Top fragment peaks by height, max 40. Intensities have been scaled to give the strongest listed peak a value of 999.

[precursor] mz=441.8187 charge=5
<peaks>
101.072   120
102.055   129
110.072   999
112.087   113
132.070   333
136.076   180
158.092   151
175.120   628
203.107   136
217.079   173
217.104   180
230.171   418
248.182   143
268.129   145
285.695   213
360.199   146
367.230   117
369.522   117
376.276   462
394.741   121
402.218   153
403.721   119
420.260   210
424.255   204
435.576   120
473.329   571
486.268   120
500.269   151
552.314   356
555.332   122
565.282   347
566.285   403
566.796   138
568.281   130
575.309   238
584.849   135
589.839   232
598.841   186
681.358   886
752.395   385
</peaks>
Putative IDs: unknown
Neutral mass: 2204.057 Da

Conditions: The sample under study is from Rattus norvegicus. The sample: material: adenohypophysis; multiplexed conditions: negative control and GnRH (gonadorelin) treated. The peptides come from proteins digested with trypsin. Acquisition: HCD on Q Exactive HF.